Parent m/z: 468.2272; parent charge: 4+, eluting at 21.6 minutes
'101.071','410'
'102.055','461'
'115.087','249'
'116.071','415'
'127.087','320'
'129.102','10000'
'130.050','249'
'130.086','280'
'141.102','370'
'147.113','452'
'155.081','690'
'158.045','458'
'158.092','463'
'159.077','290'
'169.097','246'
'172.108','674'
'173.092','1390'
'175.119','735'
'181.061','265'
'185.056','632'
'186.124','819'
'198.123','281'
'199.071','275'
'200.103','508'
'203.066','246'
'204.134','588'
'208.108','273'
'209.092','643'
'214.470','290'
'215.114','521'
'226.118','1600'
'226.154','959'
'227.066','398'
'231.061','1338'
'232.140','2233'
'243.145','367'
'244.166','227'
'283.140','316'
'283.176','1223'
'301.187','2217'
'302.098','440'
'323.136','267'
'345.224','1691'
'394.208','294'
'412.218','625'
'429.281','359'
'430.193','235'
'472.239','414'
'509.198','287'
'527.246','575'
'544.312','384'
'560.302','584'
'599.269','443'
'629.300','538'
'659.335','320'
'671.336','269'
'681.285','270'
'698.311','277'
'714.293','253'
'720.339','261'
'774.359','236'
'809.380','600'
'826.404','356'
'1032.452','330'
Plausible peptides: {"LNDAQAPKEEDN[Deamidated]N[Deamidated]KPGK": "90%"}
Modified residues: deamidation on N12 and deamidation on N13
Molecular formula: C77H124N22O32
Matched intensity: 42%
Backbone bonds with an ion: 9 of 16
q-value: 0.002
Source protein: Immunoglobulin G-binding protein A (spa, P38507)
Location: 320-336
Order not fixed by the main ion series: L1-A6, P7-K8
Fragment assignments:
m/z 101.071: imm(Q)
m/z 102.055: imm(E)
m/z 129.102: y1-H2O
m/z 130.086: y1-NH3
m/z 147.113: y1
m/z 186.124: y2-H2O
m/z 204.134: y2
m/z 283.176: y3-H2O
m/z 301.187: y3
m/z 429.281: y4
m/z 544.312: y5
m/z 629.300: y11²⁺
m/z 659.335: y6
m/z 720.339: y13-NH3²⁺
m/z 774.359: y7
m/z 1032.452: y9

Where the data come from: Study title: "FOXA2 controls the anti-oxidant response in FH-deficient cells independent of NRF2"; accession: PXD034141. Organism(s): Mus musculus. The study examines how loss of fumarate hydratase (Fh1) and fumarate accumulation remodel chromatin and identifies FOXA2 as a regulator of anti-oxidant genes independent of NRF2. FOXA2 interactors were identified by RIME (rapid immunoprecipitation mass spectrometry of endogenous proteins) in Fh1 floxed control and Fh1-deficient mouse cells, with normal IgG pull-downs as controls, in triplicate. Conditions of this sample: strain: Fh1fl/fl cell line; material: cells; genotype: wild type (Fh1 floxed); treatment: normal IgG pull-down; time: 48 hours culture; extract: RIME immunoprecipitation, on-bead tryptic digest. The sample was digested using trypsin. Spectra from Q Exactive HF, fragmentation method HCD.